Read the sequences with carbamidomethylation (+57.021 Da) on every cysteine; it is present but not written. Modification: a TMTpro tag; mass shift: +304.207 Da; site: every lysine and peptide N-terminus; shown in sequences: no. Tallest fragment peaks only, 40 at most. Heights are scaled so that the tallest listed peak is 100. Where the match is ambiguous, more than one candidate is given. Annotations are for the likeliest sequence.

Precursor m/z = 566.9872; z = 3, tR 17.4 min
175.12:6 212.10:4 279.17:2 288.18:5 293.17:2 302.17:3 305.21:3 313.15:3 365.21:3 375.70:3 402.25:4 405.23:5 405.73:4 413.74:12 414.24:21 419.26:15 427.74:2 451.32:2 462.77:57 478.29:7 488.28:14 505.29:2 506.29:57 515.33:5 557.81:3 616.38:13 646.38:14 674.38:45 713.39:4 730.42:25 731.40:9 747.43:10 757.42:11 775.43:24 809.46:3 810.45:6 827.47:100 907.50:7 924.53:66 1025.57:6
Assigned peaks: 175.12 is y(1) +R; 402.25 is y(3) +NL; 515.33 is y(4) +L; 616.38 is y(5) +T; 730.42 is y(6) +N; 827.47 is y(7) +P; 414.24 is y(7)^2; 924.53 is y(8) +P; 462.77 is y(8)^2; 1025.57 is y(9) +T; 419.26 is b(1) +N; 506.29 is b(2) +S; 674.38 is b(4) +PA; 775.43 is b(5) +T; 713.39 is y(6)-NH3; 809.46 is y(7)-H2O; 810.45 is y(7)-NH3; 405.23 is y(7)-H2O^2; 405.73 is y(7)-NH3^2; 907.50 is y(8)-NH3; 488.28 is b(2)-H2O; 757.42 is b(5)-H2O; 478.29 is a(2); 646.38 is a(4); 747.43 is a(5); 212.10 is int. PN; 313.15 is int. PNT; 305.21 is whole tag
Peptide: NSPATPPNTLNLR
Match confidence: 0.99
Mods: only the fixed ones | Molecular formula: C67[13C]7H124N20[15N]2O23 | Backbone bonds with an ion: 10 of 12 | Species: Mus musculus | Order not fixed by the main ion series: P3-A4, N11-L12

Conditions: The sample under study is from Mus musculus. Reduction, alkylation, SP3 cleanup, trypsin/Lys-C digestion, TMTpro-16plex labelling, pooling, basic pH reverse-phase fractionation (24 fractions, 12 analysed), stage-tip desalting, LC-MS/MS on Orbitrap Eclipse. Recorded for this sample: multiplex: pooled TMTpro-16plex channels of mixed experimental conditions. Cleavage enzyme: trypsin. Acquired on Orbitrap Eclipse with HCD.